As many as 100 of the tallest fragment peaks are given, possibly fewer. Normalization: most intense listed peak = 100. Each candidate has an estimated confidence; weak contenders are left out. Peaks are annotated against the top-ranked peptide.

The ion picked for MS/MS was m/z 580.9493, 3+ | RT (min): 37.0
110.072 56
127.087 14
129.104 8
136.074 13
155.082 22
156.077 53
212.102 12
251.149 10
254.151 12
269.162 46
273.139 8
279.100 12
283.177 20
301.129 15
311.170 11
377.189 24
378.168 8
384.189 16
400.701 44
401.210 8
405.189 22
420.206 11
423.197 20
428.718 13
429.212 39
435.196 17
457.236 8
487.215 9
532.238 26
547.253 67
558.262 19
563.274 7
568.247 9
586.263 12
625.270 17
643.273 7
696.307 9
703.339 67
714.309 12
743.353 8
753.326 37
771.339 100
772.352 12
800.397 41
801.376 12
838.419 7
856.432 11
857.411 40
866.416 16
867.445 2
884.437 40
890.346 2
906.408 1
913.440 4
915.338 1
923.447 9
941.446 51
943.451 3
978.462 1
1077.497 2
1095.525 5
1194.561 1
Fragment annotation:
- 156.077: y(1) +H
- 269.162: y(2) +I
- 384.189: y(3) +D
- 547.253: y(4) +Y
- 703.339: y(6) +GV
- 800.397: y(7) +P
- 400.701: y(7)++
- 857.411: y(8) +G
- 429.212: y(8)++
- 423.197: b(4)
- 212.102: b(4)++
- 586.263: b(5) +Y
- 643.273: b(6) +G
- 714.309: b(7) +A
- 771.339: b(8) +G
- 884.437: b(9) +I
- 941.446: b(10) +G
- 1095.525: b(12) +PG
- 251.149: y(2)-H2O
- 420.206: y(8)-H2O++
- 405.189: b(4)-H2O
- 568.247: b(5)-H2O
- 625.270: b(6)-H2O
- 696.307: b(7)-H2O
- 753.326: b(8)-H2O
- 866.416: b(9)-H2O
- 923.447: b(10)-H2O
- 1077.497: b(12)-H2O
- 743.353: a(8)
- 856.432: a(9)
- 127.087: internal-GP-CO
- 155.082: internal-GP
- 254.151: internal-PGV
- 279.100: internal-YD
- 301.129: internal-HY
- 311.170: internal-GPGV
- 378.168: internal-VYD
- 532.238: internal-PGVYD
- 110.072: immonium H
- 136.074: immonium Y
Peptide: EGVHYGAGIGPGVYDIH - 0.99
Modifications: none | Elemental formula: C79H113N21O24 | Calculated mass: 1739.8267 Da | Precursor error: -0.4 ppm | Precursor neutral mass: 1739.826 Da | Order taken from the database: E1-H4

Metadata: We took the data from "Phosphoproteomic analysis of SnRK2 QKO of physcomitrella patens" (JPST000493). Sample conditions: organism: Physcomitrella patens. Protease used: trypsin. Acquisition instrument: TripleTOF 5600.